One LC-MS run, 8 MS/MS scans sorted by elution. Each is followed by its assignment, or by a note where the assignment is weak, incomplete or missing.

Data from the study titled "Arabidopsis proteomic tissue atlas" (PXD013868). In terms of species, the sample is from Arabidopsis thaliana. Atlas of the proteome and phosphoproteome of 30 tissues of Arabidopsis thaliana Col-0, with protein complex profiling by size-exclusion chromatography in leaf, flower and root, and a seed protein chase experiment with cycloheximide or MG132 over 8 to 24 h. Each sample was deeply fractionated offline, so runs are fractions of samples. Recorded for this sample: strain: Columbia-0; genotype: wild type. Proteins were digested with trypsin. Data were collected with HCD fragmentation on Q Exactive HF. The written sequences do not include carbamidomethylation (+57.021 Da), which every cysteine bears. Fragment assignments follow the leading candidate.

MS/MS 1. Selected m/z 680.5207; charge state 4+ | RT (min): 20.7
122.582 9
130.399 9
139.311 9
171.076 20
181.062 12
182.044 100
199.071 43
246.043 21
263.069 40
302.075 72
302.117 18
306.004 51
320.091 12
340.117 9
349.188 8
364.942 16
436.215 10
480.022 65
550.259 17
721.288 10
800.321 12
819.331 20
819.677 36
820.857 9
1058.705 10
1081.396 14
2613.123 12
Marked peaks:
349.188 → y3
436.215 → y4
550.259 → y5
1081.396 → y10
800.321 → y21+++
263.069 → b2
320.091 → b3
819.331 → b14++
199.071 → b2-CH4SO
302.075 → b3-H2O
ID: DM[Oxidation]GFDDNNNNKNNKDGDDENSSSR picked at isotope +1 - fairly confident, 85%
Modified residues: oxidation on M2
Chemical formula: C102H156N36O50S
Species: Arabidopsis thaliana

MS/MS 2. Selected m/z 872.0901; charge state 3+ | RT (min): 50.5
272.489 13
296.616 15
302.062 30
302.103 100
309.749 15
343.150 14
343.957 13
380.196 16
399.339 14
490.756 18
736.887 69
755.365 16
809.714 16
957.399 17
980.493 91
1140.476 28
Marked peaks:
980.493 → y9
490.756 → y9++
736.887 → y14++
1140.476 → b10
380.196 → int PPQG
ID: ARPEDEEEPSPPQGLPGSAIHNER picked at isotope +2 - tentative, 60%

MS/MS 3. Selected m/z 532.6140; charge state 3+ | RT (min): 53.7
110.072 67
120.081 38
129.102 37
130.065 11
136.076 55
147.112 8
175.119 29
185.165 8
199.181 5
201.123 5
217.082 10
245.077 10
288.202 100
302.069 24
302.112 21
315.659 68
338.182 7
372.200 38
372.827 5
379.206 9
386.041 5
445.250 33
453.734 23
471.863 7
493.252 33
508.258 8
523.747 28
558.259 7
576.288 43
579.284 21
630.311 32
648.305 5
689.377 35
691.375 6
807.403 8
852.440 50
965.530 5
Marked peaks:
175.119 → y1
445.250 → y5
576.288 → y6
689.377 → y7
852.440 → y8
965.530 → y9
493.252 → b4
630.311 → b5
315.659 → b5++
372.200 → b6++
453.734 → b7++
110.072 → immonium H
136.076 → immonium Y
ID: HNIQHIYIMGGGVR picked at isotope +1 - confident, 99%
Modified residues: none
Chemical formula: C70H111N23O18S

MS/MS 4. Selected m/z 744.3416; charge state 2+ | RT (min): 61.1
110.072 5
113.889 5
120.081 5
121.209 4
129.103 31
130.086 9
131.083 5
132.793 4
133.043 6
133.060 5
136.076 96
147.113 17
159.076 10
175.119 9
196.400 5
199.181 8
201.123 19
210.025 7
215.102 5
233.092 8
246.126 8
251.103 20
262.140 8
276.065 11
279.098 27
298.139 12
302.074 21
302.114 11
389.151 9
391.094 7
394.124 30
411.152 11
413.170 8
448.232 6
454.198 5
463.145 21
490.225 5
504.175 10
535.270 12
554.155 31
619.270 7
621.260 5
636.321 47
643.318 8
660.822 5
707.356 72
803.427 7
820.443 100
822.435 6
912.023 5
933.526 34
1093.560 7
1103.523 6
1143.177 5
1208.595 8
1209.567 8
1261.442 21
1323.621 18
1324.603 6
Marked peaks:
147.113 → y1
262.140 → y2
535.270 → y5
636.321 → y6
707.356 → y7
820.443 → y8
933.526 → y9
1093.560 → y10
1208.595 → y11
1323.621 → y12
279.098 → b2
394.124 → b3
554.155 → b4
129.103 → y1-H2O
130.086 → y1-NH3
251.103 → a2
215.102 → int VD
276.065 → int DC
389.151 → int DCI
391.094 → int DDC
504.175 → int DDCI
133.043 → immonium C(cam)
136.076 → immonium Y
ID: YDDCILATSSVDK picked at isotope +1 - confident, 99%
Modified residues: only the fixed ones
Chemical formula: C62H99N15O25S
Species: Arabidopsis thaliana

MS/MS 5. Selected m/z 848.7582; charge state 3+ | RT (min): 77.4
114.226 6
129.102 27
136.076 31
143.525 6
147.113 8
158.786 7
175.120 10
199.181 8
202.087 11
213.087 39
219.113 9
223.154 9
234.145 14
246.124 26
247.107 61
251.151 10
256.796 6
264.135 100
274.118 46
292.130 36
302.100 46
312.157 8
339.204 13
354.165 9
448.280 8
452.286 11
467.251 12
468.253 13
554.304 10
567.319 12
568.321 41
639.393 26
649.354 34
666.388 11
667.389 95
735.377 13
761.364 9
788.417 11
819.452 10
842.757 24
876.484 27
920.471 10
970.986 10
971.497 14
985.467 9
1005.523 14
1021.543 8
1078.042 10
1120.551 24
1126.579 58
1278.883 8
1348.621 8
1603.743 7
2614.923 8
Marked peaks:
147.113 → y1
234.145 → y2
448.280 → y4
649.354 → y6
819.452 → y8
876.484 → y9
1005.523 → y10
1120.551 → y11
788.417 → y15++
920.471 → y17++
970.986 → y18++
1078.042 → y20++
1126.579 → y21++
292.130 → b2
129.102 → y1-H2O
274.118 → b2-H2O
761.364 → b13-NH3++
264.135 → a2
842.757 → precursor-NH3+++
213.087 → int PD
302.100 → int DEG
312.157 → int PDV
136.076 → immonium Y
ID: QYPDVTTYKVDIDEGGISNTISK picked at isotope +1 - confident, 99%
Modified residues: none
Chemical formula: C111H175N27O41

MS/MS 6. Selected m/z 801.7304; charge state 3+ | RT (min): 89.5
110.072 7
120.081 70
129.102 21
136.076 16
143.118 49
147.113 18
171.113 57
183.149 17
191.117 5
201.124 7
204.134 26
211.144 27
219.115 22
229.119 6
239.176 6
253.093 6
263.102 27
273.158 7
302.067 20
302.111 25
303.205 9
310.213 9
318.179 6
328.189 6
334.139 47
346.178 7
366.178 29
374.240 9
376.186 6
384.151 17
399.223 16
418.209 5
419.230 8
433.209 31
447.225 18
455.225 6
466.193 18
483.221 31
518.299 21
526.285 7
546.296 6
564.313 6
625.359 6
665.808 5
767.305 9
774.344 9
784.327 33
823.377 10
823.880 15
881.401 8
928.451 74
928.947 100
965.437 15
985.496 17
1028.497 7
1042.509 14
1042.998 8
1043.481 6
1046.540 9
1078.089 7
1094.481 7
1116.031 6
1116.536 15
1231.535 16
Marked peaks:
147.113 → y1
204.134 → y2
303.205 → y3
374.240 → y4
965.437 → y9
483.221 → y9++
1094.481 → y10
1231.535 → y11
665.808 → y12++
823.377 → y15++
928.451 → y17++
1042.509 → y19++
1116.031 → y20++
171.113 → b2
318.179 → b3
433.209 → b4
546.296 → b5
129.102 → y1-H2O
774.344 → y7-NH3
143.118 → a2
518.299 → a5
183.149 → int LP-CO
191.117 → int AF-CO
201.124 → int VT
211.144 → int LP
219.115 → int AF
229.119 → int DL
263.102 → int FD
310.213 → int PIV
334.139 → int AFD
366.178 → int VHE
376.186 → int FDL
447.225 → int AFDL
526.285 → int PIVTD
625.359 → int PIVTDV
110.072 → immonium H
120.081 → immonium F
823.880 → y15++ M+1
928.947 → y17++ M+1
1116.536 → y20++ M+1
ID: VAFDLPIVTDVHESSQCEAVGK picked at isotope +2 - confident, 99%
Modified residues: only the fixed ones
Chemical formula: C104H165N27O36S

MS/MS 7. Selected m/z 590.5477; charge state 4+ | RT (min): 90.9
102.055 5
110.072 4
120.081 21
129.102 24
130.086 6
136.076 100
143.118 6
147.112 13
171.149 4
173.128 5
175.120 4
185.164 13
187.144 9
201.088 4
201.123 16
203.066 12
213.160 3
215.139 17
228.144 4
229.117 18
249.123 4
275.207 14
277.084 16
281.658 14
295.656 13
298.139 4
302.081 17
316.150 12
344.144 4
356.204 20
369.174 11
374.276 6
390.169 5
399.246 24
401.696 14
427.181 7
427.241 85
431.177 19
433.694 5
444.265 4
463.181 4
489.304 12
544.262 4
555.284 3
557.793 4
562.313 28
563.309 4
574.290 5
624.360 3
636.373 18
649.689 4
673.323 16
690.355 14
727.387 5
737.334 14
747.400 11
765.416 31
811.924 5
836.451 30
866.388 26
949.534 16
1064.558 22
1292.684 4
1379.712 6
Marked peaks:
147.112 → y1
275.207 → y2
374.276 → y3
489.304 → y4
636.373 → y5
765.416 → y6
836.451 → y7
949.534 → y8
1064.558 → y9
1292.684 → y11
1379.712 → y12
690.355 → y12++
228.144 → b2
356.204 → b3
427.241 → b4
295.656 → b5++
737.334 → b6
369.174 → b6++
866.388 → b7
433.694 → b7++
129.102 → y1-H2O
130.086 → y1-NH3
747.400 → y6-H2O
399.246 → a4
173.128 → int LS-CO
201.088 → int AE
201.123 → int LS
203.066 → int SD
229.117 → int DL
277.084 → int M[Oxidation]E
298.139 → int LSD-H2O
316.150 → int LSD
344.144 → int DLD
390.169 → int M[Oxidation]EL
431.177 → int SDLD
463.181 → int AEFD
102.055 → immonium E
120.081 → immonium F
136.076 → immonium Y
ID: RAQAYM[Oxidation]ELSDLDLAEFDVKK picked at isotope +1 - confident, 99%
Modified residues: oxidation on M6
Chemical formula: C103H164N26O35S

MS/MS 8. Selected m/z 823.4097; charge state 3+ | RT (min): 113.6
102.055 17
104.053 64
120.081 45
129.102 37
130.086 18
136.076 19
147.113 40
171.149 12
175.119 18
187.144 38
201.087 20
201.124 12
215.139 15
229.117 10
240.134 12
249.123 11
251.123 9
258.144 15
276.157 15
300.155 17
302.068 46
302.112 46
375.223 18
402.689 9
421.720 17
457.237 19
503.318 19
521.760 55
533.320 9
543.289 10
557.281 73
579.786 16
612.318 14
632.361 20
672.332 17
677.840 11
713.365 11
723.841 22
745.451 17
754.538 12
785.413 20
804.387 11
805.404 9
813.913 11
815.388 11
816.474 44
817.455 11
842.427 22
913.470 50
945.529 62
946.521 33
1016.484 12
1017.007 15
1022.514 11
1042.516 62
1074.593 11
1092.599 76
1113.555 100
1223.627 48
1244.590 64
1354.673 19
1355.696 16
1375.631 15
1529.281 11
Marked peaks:
147.113 → y1
276.157 → y2
375.223 → y3
503.318 → y4
632.361 → y5
745.451 → y6
816.474 → y7
945.529 → y8
1092.599 → y9
1223.627 → y10
612.318 → y10++
1354.673 → y11
677.840 → y11++
713.365 → y12++
543.289 → b5
672.332 → b6
785.413 → b7
842.427 → b8
421.720 → b8++
913.470 → b9
457.237 → b9++
1042.516 → b10
521.760 → b10++
1113.555 → b11
557.281 → b11++
1244.590 → b12
1375.631 → b13
129.102 → y1-H2O
130.086 → y1-NH3
258.144 → y2-H2O
1074.593 → y9-H2O
804.387 → y14-H2O++
187.144 → int LT-CO
201.087 → int AE
201.124 → int VE-CO
215.139 → int LT
229.117 → int VE
300.155 → int ELG
102.055 → immonium E
104.053 → immonium M
120.081 → immonium F
ID: RGLTDELGAEAMMFEALEKVEK picked at isotope +1 - confident, 99%
Modified residues: none
Chemical formula: C106H175N27O36S2